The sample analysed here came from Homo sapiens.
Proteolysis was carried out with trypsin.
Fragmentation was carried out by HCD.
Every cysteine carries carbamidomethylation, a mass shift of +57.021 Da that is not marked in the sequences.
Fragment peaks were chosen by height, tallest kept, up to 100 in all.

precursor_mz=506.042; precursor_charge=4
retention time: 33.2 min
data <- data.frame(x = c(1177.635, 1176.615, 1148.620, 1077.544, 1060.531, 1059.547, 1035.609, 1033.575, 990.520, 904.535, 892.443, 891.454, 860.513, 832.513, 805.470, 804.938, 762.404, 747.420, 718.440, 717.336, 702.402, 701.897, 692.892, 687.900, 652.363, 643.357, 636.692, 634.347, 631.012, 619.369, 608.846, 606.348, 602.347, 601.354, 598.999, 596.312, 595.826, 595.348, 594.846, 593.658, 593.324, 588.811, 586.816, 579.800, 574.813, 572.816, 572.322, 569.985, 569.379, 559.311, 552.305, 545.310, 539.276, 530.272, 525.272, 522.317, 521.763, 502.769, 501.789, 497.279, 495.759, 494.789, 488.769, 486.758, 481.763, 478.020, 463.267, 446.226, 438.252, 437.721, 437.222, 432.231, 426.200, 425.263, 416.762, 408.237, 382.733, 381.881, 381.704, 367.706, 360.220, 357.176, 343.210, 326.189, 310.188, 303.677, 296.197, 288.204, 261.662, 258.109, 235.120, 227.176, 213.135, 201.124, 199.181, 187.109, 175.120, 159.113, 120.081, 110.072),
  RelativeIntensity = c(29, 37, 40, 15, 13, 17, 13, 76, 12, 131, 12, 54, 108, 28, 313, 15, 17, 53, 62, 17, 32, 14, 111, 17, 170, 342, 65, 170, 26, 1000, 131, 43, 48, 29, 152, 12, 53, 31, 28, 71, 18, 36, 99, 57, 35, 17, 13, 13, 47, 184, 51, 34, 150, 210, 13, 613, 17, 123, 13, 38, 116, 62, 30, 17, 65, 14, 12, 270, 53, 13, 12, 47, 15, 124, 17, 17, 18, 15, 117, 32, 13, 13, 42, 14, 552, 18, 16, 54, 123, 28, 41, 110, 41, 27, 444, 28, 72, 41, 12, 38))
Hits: {"LLSVRPGHQEVSVPPHLR": "almost certain"}
Mods: none
Share of listed intensity explained: 68%
Cleavages seen: 15 of 17
Protein match: Ankyrin repeat domain-containing protein 55 (ANKRD55, Q3KP44)
Fragment ions: {"110.072": "immonium H", "159.113": "internal-SV-CO", "175.120": "y1+", "187.109": "internal-SV", "199.181": "a2+", "201.124": "internal-LS", "213.135": "y3++", "227.176": "b2+", "235.120": "internal-PH", "258.109": "internal-QE", "261.662": "y4++", "288.204": "y2+", "296.197": "b3-H2O+", "310.188": "y5++", "343.210": "internal-SVR", "357.176": "internal-QEV", "408.237": "y3-NH3+", "425.263": "y3+", "494.789": "b9++", "501.789": "prec-NH3++++", "522.317": "y4+", "559.311": "b10++", "569.379": "b5+", "569.985": "y15+++", "572.322": "y10-H2O++", "572.816": "y10-NH3++", "598.999": "y16+++", "602.347": "y5-NH3+", "608.846": "b11++", "619.369": "y5+", "636.692": "y17+++", "643.357": "b12-H2O++", "652.363": "b12++", "692.892": "b13-H2O++", "701.897": "b13++", "718.440": "y6+", "804.938": "y14++", "805.470": "y7+", "832.513": "a8+", "860.513": "b8+", "904.535": "y8+", "1033.575": "y9+"}